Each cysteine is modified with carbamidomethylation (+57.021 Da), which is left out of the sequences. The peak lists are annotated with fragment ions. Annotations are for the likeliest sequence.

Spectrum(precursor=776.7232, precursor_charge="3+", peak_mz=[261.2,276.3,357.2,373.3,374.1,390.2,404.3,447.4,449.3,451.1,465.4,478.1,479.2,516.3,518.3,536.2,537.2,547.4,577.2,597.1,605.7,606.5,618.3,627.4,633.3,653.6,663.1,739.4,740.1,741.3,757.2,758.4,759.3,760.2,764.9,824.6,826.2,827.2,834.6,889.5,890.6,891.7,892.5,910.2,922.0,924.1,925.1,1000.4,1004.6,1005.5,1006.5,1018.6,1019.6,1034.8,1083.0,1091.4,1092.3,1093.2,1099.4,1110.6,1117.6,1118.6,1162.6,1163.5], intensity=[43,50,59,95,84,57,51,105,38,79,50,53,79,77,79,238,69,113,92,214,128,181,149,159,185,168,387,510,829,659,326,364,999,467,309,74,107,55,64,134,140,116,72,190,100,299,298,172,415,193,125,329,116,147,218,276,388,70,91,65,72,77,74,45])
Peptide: no confident match

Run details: Species sampled: Saccharomyces cerevisiae. Sample conditions: material: Snf2-GFP affinity purification; extract: GFP nanobody pull-down, in-gel trypsin digest. The proteins underwent trypsin digestion. MS instrument: Orbitrap Fusion. Fragment tolerance: 0.5 m/z.